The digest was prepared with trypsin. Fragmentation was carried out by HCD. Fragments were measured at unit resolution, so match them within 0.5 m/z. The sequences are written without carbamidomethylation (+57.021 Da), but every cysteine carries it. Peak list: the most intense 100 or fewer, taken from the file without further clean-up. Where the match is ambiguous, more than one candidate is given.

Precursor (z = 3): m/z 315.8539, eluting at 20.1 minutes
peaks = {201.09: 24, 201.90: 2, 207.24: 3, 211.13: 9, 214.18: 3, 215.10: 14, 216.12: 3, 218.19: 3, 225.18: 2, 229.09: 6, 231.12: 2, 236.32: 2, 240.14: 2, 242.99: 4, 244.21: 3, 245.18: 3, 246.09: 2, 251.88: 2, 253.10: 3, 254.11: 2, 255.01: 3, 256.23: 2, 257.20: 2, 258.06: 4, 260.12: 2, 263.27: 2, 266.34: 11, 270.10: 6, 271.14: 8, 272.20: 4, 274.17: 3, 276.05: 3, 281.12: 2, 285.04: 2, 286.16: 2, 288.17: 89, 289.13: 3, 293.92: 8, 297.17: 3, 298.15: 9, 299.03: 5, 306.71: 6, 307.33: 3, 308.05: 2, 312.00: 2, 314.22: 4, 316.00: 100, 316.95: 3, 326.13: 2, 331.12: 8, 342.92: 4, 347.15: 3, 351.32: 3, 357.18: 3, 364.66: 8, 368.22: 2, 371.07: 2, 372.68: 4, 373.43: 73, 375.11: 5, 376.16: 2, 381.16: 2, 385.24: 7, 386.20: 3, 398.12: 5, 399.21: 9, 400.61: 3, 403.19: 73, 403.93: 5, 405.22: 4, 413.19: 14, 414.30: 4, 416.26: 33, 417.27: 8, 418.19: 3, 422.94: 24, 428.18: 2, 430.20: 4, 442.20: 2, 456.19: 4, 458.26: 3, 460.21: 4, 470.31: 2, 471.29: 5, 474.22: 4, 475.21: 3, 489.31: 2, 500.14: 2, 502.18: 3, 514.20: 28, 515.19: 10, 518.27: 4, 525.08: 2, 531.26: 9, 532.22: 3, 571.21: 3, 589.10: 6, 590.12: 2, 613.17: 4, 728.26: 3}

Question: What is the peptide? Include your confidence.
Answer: TVDVTVRR (confidence 95%)

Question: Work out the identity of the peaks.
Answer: 201.09 b2 | 211.13 y5(3+) | 266.34 y4(2+) | 288.17 a3 | 298.15 b3-18 | 331.12 y2 | 364.66 y6-17(2+) or y6-18(2+) | 373.43 y6(2+) | 413.19 y3-17 | 414.30 y3-17 isotope | 422.94 y7(2+) | 430.20 y3 | 531.26 y4 | 532.22 y4 isotope

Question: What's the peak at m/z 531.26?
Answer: m/z 531.26 is assigned as y4, that is, the last 4 residues (TVRR), charge 1+.

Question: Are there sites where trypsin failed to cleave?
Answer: Cleavage did not occur after R7; the total is 1.